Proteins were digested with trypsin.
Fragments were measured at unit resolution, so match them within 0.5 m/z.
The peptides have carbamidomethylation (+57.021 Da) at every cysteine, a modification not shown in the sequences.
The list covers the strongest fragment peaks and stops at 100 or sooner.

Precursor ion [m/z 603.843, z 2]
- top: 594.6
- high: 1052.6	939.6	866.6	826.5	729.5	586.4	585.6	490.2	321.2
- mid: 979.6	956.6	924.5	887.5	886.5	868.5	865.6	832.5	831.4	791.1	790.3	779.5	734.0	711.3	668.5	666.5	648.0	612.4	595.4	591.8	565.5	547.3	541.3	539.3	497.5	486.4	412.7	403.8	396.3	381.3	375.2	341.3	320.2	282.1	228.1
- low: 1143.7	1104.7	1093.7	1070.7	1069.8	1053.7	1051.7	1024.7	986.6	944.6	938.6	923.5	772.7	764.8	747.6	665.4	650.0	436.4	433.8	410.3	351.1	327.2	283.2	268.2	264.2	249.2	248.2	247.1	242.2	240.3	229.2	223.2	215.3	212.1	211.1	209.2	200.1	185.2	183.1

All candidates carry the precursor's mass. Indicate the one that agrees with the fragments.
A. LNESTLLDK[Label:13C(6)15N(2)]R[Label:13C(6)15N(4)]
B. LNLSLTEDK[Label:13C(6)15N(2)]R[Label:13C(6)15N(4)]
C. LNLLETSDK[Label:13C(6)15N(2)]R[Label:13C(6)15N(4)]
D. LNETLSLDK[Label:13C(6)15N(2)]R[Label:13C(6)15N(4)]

Choice B (LNLSLTEDK[Label:13C(6)15N(2)]R[Label:13C(6)15N(4)]). b and y ions that find a matching peak: 9 for A, 16 for B, 12 for C and 10 for D.

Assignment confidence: firm
Assignments: y(1) +R[Label:13C(6)15N(4)] = 185.2, y(2) +K[Label:13C(6)15N(2)] = 321.2, y(3) +D = 436.4, y(4) +E = 565.5, y(5) +T = 666.5, y(6) +L = 779.5, y(7) +S = 866.6, y(7)^2+ = 433.8, y(8) +L = 979.6, y(9) +N = 1093.7, b(2) +LN = 228.1, b(3) +L = 341.3, b(5) +SL = 541.3, b(8) +TED = 886.5, y(6)-H2O^2+ = 381.3, b(2)-NH3 = 211.1, b(4)-H2O = 410.3, b(8)-H2O = 868.5, a(2) = 200.1, y(4)-H2O or y(9)^2+ = 547.3, precursor-H2O^2+ = 594.6, b(8) isotope = 887.5